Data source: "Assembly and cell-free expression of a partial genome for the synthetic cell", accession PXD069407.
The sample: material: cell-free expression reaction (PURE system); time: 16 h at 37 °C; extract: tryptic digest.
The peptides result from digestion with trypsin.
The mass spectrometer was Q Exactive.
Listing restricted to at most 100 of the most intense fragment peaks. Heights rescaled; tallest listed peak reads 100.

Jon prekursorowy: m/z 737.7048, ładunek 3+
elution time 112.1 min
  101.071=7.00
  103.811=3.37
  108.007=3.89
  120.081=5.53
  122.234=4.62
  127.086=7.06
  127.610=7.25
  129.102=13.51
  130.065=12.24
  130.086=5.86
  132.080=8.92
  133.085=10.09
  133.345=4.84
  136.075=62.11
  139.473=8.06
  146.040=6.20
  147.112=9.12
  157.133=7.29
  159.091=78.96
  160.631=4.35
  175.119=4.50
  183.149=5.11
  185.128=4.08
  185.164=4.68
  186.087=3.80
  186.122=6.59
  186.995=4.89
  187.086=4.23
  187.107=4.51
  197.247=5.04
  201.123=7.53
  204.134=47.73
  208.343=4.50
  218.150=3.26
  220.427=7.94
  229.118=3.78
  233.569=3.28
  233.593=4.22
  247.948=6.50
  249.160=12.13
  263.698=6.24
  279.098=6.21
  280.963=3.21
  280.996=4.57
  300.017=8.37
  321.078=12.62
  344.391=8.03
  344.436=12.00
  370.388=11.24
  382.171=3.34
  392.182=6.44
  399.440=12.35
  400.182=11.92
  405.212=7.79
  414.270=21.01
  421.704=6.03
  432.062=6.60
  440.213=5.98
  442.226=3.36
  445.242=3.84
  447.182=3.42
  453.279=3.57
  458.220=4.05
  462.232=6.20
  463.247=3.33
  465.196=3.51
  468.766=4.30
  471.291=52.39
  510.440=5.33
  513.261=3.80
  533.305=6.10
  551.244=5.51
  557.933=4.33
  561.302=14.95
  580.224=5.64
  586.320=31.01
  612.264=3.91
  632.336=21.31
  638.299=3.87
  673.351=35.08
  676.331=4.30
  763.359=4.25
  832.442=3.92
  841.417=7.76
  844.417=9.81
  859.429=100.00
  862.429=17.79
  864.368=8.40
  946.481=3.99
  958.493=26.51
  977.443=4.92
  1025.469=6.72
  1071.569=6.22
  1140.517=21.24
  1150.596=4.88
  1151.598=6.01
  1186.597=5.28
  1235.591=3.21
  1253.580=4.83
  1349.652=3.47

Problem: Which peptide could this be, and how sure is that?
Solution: YIQGVDSVYDLVWSDGPLGK - high, 99%

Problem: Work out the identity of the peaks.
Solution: 859.429 is y8; 159.091 is imm(W); 136.075 is imm(Y); 471.291 is y5; 204.134 is y2; 673.351 is y7; 586.320 is y6; 958.493 is y9; 1140.517 is b10; 414.270 is y4; 862.429 is b8; 561.302 is b5; 129.102 is y1-H2O; 249.160 is a2; 400.182 is int. QGVD; 844.417 is b8-H2O; 147.112 is y1; 405.212 is b3; 841.417 is y8-H2O; 201.123 is int. DL-CO; 101.071 is imm(Q); 186.122 is y2-H2O; 392.182 is int. YDL; 1071.569 is y10; 279.098 is int. YD; 462.232 is b4; 533.305 is a5; 421.704 is y8-NH3(2+); 130.086 is y1-NH3; 1186.597 is y11; 187.107 is y2-NH3; 676.331 is b6; 763.359 is b7; 186.087 is int. QG; 229.118 is int. DL; 465.196 is int. DSVY; 1349.652 is y12; 1235.591 is b11-H2O

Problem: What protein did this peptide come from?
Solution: Glycine--tRNA ligase alpha subunit (glyQ, P67026, Escherichia coli), residues 173 to 192.